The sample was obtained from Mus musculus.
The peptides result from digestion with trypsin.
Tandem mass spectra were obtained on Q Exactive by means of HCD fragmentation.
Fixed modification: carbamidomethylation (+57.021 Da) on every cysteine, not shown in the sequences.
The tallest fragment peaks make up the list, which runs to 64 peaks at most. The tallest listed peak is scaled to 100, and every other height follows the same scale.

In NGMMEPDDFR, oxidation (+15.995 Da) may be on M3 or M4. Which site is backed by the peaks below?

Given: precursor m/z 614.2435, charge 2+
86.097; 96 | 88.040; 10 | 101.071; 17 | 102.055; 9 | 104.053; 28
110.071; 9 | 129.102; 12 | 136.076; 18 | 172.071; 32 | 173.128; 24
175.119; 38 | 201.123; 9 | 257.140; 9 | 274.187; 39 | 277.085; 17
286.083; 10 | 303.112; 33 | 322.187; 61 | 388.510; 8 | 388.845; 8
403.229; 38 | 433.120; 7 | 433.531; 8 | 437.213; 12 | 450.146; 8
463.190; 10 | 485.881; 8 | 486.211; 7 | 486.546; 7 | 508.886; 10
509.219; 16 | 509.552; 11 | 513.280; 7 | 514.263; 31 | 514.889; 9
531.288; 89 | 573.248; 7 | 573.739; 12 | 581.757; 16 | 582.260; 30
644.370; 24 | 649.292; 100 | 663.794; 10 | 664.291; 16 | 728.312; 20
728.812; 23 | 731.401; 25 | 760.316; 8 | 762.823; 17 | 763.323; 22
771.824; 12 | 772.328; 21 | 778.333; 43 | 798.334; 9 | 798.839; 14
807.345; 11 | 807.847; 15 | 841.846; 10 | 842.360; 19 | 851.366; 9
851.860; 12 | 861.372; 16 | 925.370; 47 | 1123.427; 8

When tested against b3 at 303.112, y7²⁺ at 463.190 and y7 at 925.370, the placement at M4 holds and the placement at M3 does not. Modified at M4: NGMM[+15.9949]EPDDFR.

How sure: 99%
Fragment assignments:
175.119 → y1
322.187 → y2
437.213 → y3
649.292 → y5
778.333 → y6
925.370 → y7
463.190 → y7²⁺
172.071 → b2
303.112 → b3
450.146 → b4
861.372 → y7-CH4SO
286.083 → b3-NH3
433.120 → b4-NH3
88.040 → immonium D
102.055 → immonium E
104.053 → immonium M